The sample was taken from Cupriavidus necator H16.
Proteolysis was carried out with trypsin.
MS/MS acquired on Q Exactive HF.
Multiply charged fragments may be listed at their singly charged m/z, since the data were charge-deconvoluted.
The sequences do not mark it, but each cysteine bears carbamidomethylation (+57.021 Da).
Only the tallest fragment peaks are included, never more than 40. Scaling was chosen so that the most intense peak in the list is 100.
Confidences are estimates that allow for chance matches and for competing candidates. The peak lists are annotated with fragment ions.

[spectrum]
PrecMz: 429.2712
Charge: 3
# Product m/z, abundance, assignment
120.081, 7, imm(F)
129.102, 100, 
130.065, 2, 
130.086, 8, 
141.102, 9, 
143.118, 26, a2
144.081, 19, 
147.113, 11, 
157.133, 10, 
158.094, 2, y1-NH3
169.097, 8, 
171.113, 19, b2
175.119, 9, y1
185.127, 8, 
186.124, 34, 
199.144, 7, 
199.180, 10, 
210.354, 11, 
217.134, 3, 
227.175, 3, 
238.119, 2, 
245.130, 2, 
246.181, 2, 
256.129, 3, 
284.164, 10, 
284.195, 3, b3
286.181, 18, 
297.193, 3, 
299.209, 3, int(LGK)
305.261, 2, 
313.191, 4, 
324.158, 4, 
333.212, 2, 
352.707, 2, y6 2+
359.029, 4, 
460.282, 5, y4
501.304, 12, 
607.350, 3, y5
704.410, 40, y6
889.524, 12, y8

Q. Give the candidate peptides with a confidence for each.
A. VALLGKPFTALR
How sure: very strong, 99%
Competing matches: -

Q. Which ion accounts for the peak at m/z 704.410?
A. The identity of the m/z 704.410 peak is y6: the last 6 residues (PFTALR), charge 1+.

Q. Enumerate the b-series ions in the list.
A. b2 and b3.